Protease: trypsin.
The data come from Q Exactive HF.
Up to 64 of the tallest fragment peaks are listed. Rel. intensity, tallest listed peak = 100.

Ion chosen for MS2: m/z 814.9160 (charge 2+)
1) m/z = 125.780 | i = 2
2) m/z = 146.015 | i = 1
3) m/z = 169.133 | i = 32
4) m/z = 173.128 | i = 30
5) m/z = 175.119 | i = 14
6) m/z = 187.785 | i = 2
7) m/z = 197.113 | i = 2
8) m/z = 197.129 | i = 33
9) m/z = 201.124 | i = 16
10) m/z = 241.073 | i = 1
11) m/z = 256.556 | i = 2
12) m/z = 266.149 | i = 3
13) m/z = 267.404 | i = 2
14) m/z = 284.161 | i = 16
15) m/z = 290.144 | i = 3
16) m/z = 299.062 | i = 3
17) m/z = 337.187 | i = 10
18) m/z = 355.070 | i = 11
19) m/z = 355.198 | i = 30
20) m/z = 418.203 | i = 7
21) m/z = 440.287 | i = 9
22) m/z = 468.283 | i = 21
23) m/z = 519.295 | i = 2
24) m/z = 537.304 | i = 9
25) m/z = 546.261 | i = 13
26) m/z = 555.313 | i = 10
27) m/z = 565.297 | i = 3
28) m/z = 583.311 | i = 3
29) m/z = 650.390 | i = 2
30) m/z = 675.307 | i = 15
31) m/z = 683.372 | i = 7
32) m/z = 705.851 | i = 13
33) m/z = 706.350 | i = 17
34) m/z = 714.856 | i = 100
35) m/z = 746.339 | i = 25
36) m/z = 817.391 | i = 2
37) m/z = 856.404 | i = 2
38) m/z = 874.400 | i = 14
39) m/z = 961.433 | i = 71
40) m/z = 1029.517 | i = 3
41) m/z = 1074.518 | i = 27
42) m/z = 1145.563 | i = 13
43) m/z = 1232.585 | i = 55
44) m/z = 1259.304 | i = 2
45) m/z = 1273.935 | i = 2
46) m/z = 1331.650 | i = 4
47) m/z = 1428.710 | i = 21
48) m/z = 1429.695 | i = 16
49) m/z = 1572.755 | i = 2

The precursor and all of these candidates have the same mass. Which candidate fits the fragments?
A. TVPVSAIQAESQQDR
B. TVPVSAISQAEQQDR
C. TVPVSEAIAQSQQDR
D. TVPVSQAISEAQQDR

B (TVPVSAISQAEQQDR). b and y ions with a match: 13 for A, 16 for B, 10 for C and 12 for D.

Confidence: 99%
Assignments:
y1 175.12
y2 290.14
y3 418.20
y4 546.26
y5 675.31
y6 746.34
y7 874.40
y8 961.43
y9 1074.52
y10 1145.56
y11 1232.59
y12 1331.65
y13 1428.71
y13++ 714.86
b2 201.12
b6 555.31
y13-H2O++ 705.85
y13-NH3++ 706.35
b6-H2O 537.30
b7-H2O 650.39
a2 173.13
int(VP-CO) 169.13
int(VP) 197.13
int(PVS-H2O) 266.15
int(PVS) 284.16
int(PVSA) 355.20
int(PVSAI) 468.28